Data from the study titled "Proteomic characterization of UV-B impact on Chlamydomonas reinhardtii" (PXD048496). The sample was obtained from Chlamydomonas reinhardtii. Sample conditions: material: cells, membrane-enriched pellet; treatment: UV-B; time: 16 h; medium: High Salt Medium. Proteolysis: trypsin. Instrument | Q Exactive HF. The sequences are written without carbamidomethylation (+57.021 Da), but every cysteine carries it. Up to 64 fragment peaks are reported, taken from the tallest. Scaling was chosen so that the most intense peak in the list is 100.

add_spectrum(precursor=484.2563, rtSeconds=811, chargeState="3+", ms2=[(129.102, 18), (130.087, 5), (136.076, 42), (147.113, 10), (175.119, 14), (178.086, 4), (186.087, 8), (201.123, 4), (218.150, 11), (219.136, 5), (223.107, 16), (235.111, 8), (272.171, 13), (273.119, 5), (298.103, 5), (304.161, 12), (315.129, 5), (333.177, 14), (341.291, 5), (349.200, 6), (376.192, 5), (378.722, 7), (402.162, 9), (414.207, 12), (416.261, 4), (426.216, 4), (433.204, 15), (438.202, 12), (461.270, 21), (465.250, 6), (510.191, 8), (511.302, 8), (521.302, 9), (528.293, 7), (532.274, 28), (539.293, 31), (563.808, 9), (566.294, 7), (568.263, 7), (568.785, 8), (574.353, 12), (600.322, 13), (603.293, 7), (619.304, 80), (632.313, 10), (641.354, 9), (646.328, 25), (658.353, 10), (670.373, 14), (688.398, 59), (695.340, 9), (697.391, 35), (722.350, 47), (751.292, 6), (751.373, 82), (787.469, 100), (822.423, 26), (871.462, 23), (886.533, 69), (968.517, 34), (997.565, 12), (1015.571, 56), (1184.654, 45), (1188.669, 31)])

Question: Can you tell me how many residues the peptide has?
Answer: 13 amino acid residues.

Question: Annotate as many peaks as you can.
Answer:
- y1 +K, 147.11
- y3 +GE, 333.18
- y4 +K, 461.27
- y5 +L, 574.35
- y6 +N, 688.40
- y7 +V, 787.47
- y8 +V, 886.53
- y9 +E, 1015.57
- y1-H2O, 129.10
- y1-NH3, 130.09
- y9-H2O, 997.57
- y10-NH3++, 563.81
- a2, 223.11
- int. SGQ, 273.12
- int. GQE, 315.13
- int. SGQE, 402.16
- Y immonium, 136.08

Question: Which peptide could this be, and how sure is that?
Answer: YSGQEVVNLKGEK (confidence 99%)